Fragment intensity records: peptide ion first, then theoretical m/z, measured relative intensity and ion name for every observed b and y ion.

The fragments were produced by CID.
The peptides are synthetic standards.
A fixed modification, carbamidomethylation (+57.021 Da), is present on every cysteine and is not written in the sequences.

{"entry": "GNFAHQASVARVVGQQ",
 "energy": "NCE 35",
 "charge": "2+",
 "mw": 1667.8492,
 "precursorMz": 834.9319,
 "mz": [761.897,669.357,1014.569,943.532,1142.628,655.295,640.347,1337.707,757.432,619.823,726.332,527.236,1279.687,686.394,1238.639,856.500,570.289,983.469,697.868,912.432,1139.570,675.865,813.364,1394.729,749.400,806.421,332.156,431.225,319.140,530.293,1350.724,1522.787,390.177,571.817,275.135,1497.792,492.238,472.270,407.186],
 "height": [100,53,49,35,34,28,24,23,23,19,17,14,13,13,12,10,9,9,8,8,7,6,6,5,5,4,4,4,3,2,2,2,1,1,1,1,1,1,1],
 "annotation": ["b15^2+","b13^2+","y10","y9","y11","b6","y12^2+","b13","y7","b12^2+","b7","b5","y12","y6","b12","y8","b11^2+","b10","b14^2+","b9","b11","y13^2+","b8","b14","y14^2+","y15^2+","y3","y4","b3","y5","y13","b15","b4","y11^2+","y2","y14","b10^2+","y9^2+","b8^2+"]}

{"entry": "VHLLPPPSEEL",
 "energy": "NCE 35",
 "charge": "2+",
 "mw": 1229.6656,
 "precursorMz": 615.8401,
 "mz": [768.377,463.303,550.293,350.219,970.536,560.355,671.325,477.219,657.408,485.771,574.272,841.493,1099.578,237.135,881.461,261.145,754.461,329.208,390.187,377.734,421.250,994.546,566.306],
 "height": [100,87,45,30,15,12,12,10,8,7,7,5,5,4,3,3,2,2,1,1,1,1,1],
 "annotation": ["y7","b4","b10^2+","b3","b9","b5","y6","y4","b6","b9^2+","y5","b8","b10","b2","y8","y2","b7","b6^2+","y3","b7^2+","b8^2+","y9","y10^2+"]}

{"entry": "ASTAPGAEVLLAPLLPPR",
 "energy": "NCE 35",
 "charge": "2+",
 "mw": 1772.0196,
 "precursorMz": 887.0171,
 "mz": [692.445,763.482,721.940,369.224,1404.810,1081.589,876.567,989.651,1442.873,1010.552,1088.719,1217.762,757.459,784.384,482.309,1291.726,685.315,1345.820,556.273,807.983,897.468,331.161,1288.799,485.235,595.393,1501.862,272.172,1178.642,609.384,851.499,428.214,1598.915,495.329,260.124,1513.910,673.414],
 "height": [100,55,48,40,32,23,18,17,17,12,9,7,6,5,4,4,2,2,1,1,1,1,1,1,1,1,1,1,1,1,1,1,1,1,1,1],
 "annotation": ["y6","y7","y14^2+","y3","b15","b12","y8","y9","y14","b11","y10","y11","y15^2+","b9","y4","b14","b8","y13","b7","y16^2+","b10","b4","y12","b6","y5","b16","y2","b13","y11^2+","y17^2+","b5","b17","y9^2+","b3","y15","y13^2+"]}

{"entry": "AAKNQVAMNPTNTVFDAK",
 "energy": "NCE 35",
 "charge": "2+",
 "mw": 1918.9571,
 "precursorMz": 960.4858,
 "mz": [992.505,1308.625,928.467,1106.548,1237.588,814.424,1407.694,612.346,1702.822,889.449,480.245,683.383,895.452,1649.795,1440.726,794.401,794.404,887.433,680.361,851.914,579.314,1535.752,1240.610,513.263,513.278,1587.795,385.219,333.177,1126.567,1341.658,825.401,1025.520,1773.859,704.350,768.380,619.298,464.737],
 "height": [100,81,63,62,39,35,30,27,24,22,17,16,14,13,12,12,12,11,10,10,10,8,8,7,7,6,6,5,5,4,3,2,1,1,1,1,1],
 "annotation": ["y9","y12","b9","y10","y11","b8","y13","b6","b16","y16^2+","y4","b7","y8","y15","b14","b15^2+","y7","b17^2+","y6","b16^2+","y5","y14","b12","b10^2+","b5","b15","b4","y3","b11","b13","y15^2+","b10","b17","y13^2+","y14^2+","y11^2+","b9^2+"]}

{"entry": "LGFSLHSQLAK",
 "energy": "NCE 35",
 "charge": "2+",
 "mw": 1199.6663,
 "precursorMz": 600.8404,
 "mz": [683.383,544.298,515.788,546.325,1054.568,883.500,796.468,655.356,442.253,983.531,870.447,342.195,518.297,459.293,218.150,331.234,742.388,405.213,1030.568,1087.589,318.181,398.737,527.788,492.269,435.727,171.113,328.182],
 "height": [100,69,67,60,42,41,34,32,25,24,10,9,8,8,7,7,7,7,5,4,3,3,2,2,1,1,1],
 "annotation": ["y6","y10^2+","y9^2+","y5","b10","y8","y7","b6","y8^2+","b9","b8","y6^2+","b5","y4","y2","y3","b7","b4","y9","y10","b3","y7^2+","b10^2+","b9^2+","b8^2+","b2","b6^2+"]}

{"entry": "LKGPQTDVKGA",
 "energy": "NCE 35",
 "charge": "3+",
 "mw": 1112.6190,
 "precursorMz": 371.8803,
 "mz": [436.727,500.775,590.314,242.186,489.267,295.661,512.793,262.663,313.187,524.319,275.171,359.690,420.235,408.217,299.208,147.076,484.282,245.137,374.240,625.367,198.634,718.373,740.394,396.261,839.462,872.447,150.108],
 "height": [100,53,41,40,32,29,19,17,11,8,7,7,6,5,5,4,4,3,3,2,2,1,1,1,1,1,1],
 "annotation": ["y9^2+","y10^2+","y6","b2","y5","y6^2+","b10^2+","b5^2+","b6^2+","b5","y3","y7^2+","b8^2+","y8^2+","b3","y2","b9^2+","y5^2+","y4","b6","b4^2+","y7","b7","b4","b8","y9","b3^2+"]}